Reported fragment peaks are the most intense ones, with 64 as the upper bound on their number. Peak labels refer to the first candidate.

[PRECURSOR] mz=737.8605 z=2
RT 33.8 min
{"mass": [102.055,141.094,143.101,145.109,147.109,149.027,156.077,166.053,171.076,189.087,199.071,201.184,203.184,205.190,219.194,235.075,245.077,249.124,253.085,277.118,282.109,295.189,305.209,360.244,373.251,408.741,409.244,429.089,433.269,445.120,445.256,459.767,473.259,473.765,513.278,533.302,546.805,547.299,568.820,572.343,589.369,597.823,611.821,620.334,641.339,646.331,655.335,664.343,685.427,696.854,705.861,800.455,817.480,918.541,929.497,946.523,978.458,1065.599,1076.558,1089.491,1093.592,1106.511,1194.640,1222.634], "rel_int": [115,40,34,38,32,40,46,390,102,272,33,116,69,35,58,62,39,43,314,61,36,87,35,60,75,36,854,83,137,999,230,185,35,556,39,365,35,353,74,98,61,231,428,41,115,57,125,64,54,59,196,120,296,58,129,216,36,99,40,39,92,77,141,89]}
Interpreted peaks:
102.06: imm E
166.05: y1
189.09: y2-CH4SO
235.08: y2-H2O
245.08: internal DE
249.12: internal EF-CO
253.09: y2
277.12: internal EF
305.21: intact tag
409.24: b4++
433.27: b1
473.77: b5++
547.30: b6++
572.34: b2-NH3
589.37: b2
611.82: b7++
646.33: b8-H2O++
655.34: b8++
685.43: b3-NH3
705.86: precursor-CH4SO++
800.46: b4-NH3
817.48: b4
929.50: b5-NH3
946.52: b5
978.46: y8-CH4SO
1065.60: a6
1076.56: b6-NH3
1093.59: b6
1194.64: a7
1222.63: b7
First choice: (itraq8)-QRIDEFESM(ox)
Probability correct: 99%
Mods: an iTRAQ 8-plex tag on the N-terminus and oxidation on M9
Error: -0.8 ppm
Explained intensity: 60%
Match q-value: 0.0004
Precursor neutral mass: 1473.706 Da
Order not shown by the fragments: I3-D4

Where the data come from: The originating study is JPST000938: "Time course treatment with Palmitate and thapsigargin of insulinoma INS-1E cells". Species: Rattus rattus. Recorded for this sample: material: INS-1E insulinoma cells; strain: INS-1E. The digesting enzyme was trypsin. The mass spectrometer used was LTQ Orbitrap Velos, with HCD as the fragmentation method.